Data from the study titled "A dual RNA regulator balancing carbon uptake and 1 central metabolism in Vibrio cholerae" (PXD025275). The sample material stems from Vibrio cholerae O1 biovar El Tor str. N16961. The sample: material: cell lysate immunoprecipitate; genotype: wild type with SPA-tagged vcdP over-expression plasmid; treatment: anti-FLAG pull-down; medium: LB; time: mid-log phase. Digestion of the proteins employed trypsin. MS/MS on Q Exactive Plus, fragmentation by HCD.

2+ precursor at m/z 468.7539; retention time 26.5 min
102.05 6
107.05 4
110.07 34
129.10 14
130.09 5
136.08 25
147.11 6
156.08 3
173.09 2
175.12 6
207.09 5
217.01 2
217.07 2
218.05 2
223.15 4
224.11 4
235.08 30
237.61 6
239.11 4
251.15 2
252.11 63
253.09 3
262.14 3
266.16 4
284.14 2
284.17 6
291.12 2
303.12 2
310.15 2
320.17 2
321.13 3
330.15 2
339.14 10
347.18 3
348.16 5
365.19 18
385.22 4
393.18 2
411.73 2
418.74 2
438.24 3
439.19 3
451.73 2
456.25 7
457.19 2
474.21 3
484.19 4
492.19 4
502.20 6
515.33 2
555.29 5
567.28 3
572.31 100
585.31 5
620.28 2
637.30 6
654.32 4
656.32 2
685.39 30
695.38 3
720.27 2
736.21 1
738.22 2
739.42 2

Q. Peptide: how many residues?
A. Peptide length = 8 residues.

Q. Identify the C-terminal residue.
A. R, arginine.

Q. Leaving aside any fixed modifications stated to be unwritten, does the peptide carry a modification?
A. No, none to report.

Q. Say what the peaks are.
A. y5+ at 572.31; b2+ at 252.11; imm. H at 110.07; b2-NH3+ at 235.08; y6+ at 685.39; b3+ at 365.19; y1+ at 175.12; y5-NH3+ at 555.29; b3-NH3+ at 348.16; int. HI-CO at 223.15; a2+ at 224.11; b3-H2O+ at 347.18; int. HI at 251.15; y7++ at 411.73

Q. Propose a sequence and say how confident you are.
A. NHIPNSVR
Match confidence: 0.99
Runners-up: none close

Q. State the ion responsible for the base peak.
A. Assignment for m/z 572.31: y5+, i.e. the last 5 residues (PNSVR), charge 1+.

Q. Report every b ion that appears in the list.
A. b2 and b3.

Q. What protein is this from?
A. Na(+)-translocating NADH-quinone reductase subunit D (nqrD, Q9X4Q6), residues 64 to 71.